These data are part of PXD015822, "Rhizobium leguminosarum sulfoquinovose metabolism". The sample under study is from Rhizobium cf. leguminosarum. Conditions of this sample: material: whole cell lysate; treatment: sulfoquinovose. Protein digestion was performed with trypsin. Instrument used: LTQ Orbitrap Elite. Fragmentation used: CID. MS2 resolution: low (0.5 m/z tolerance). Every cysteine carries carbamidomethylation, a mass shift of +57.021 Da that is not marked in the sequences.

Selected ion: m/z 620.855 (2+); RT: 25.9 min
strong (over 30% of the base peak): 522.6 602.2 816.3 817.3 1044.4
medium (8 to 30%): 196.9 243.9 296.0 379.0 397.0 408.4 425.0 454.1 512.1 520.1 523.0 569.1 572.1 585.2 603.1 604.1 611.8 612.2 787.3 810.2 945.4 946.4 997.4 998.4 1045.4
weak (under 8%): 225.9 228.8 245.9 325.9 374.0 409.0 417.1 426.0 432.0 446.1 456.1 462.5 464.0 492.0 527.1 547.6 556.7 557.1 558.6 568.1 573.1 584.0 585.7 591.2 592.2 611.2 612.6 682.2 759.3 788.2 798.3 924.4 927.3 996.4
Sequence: PVVEPQHPLPK
Reliability: high, 99%
Modified residues: none
Formula: C58H93N15O15
Calculated mass: 1239.6976 Da
Share of listed intensity explained: 58%
Backbone bonds with an ion: 7 of 10
Measured neutral mass: 1239.695 Da
Order taken from the database: P5-Q6, P8-L9, P10-K11
Explained peaks:
| m/z | ion |
|---|---|
| 196.9 | b2+ |
| 243.9 | y2+ |
| 296.0 | b3+ |
| 397.0 | a4+ |
| 425.0 | b4+ |
| 426.0 | b4+ isotope |
| 454.1 | y4+ |
| 522.6 | y9++ |
| 572.1 | y10++ |
| 591.2 | y5+ |
| 611.8 | prec-H2O++ |
| 759.3 | a7+ |
| 787.3 | b7+ |
| 788.2 | b7+ isotope |
| 798.3 | y7-H2O+ |
| 816.3 | y7+ |
| 817.3 | y7+ isotope |
| 927.3 | y8-H2O+ |
| 945.4 | y8+ |
| 946.4 | y8+ isotope |
| 997.4 | b9+ |
| 998.4 | b9+ isotope |
| 1044.4 | y9+ |
| 1045.4 | y9+ isotope |